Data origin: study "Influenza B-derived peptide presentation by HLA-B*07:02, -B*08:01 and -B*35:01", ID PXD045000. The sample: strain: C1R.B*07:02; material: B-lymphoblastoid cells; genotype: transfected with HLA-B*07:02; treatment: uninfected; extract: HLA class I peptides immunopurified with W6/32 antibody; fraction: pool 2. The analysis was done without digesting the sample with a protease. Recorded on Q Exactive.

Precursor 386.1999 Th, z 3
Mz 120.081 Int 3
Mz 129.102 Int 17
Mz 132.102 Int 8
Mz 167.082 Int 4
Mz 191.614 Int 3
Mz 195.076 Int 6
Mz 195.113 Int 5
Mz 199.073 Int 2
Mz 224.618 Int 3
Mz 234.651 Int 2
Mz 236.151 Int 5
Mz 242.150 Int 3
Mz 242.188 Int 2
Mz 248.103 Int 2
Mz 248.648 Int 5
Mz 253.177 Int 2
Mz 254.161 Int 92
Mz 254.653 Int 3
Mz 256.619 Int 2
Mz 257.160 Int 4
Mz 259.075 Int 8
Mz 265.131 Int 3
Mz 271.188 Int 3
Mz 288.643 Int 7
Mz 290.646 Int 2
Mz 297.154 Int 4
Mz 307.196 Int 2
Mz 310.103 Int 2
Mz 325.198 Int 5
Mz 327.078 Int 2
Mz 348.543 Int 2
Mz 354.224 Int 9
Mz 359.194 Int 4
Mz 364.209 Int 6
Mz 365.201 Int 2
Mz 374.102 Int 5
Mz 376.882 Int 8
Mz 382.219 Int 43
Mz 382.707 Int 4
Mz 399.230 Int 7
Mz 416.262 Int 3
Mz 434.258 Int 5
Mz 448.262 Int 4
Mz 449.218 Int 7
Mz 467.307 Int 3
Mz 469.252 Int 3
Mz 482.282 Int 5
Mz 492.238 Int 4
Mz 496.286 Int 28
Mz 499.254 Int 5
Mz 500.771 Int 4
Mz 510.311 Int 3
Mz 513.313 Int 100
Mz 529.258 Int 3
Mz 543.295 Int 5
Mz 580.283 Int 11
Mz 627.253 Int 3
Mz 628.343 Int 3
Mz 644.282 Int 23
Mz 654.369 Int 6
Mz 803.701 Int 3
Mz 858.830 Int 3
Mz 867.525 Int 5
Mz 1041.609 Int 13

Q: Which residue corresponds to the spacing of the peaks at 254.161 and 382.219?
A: A difference of 128.058 is observed; it matches glutamine (Q), residue mass 128.059.

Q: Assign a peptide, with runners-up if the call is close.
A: RPQM[Oxidation]DPRQL (99%)

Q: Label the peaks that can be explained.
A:
| m/z | ion |
|---|---|
| 132.102 | y1 |
| 416.262 | y3 |
| 513.313 | y4 |
| 257.160 | y4++ |
| 628.343 | y5 |
| 254.161 | b2 |
| 382.219 | b3 |
| 191.614 | b3++ |
| 529.258 | b4 |
| 265.131 | b4++ |
| 644.282 | b5 |
| 449.218 | b7++ |
| 242.150 | y2-H2O |
| 399.230 | y3-NH3 |
| 496.286 | y4-NH3 |
| 248.648 | y4-NH3++ |
| 492.238 | y8-NH3++ |
| 236.151 | b2-H2O |
| 364.209 | b3-H2O |
| 256.619 | b4-NH3++ |
| 580.283 | b5-CH4SO |
| 627.253 | b5-NH3 |
| 354.224 | a3 |

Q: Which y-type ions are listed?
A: y1, y3, y4 and y5.

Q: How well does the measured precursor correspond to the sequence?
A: With a calculated m/z of 386.2012, the error comes to -3.5 ppm.